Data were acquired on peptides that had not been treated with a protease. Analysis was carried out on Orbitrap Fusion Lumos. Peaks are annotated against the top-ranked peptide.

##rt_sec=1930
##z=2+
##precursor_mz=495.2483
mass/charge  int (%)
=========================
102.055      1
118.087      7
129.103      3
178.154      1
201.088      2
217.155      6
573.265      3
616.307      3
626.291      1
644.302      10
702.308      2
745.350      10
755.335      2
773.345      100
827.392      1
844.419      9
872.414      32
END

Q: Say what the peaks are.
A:
118.087	y1 +V
217.155	y2 +V
201.088	b2 +AE
573.265	b5 +RES
644.302	b6 +A
773.345	b7 +E
872.414	b8 +V
626.291	b6-H2O
755.335	b7-H2O
616.307	a6
745.350	a7
844.419	a8
102.055	imm(E)

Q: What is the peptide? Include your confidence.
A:
1. AERESAEVV (confidence 0.99)

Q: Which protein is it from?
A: Testis-specific Y-encoded-like protein 1 (TSPYL1, Q9H0U9), residues 168 to 176.

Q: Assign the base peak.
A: m/z 773.345 = b7; the first 7 residues (AERESAE), charge 1+.

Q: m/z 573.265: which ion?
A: m/z 573.265 is labelled b5, which refers to the first 5 residues (AERES), charge 1+.

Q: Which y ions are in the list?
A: y1 and y2.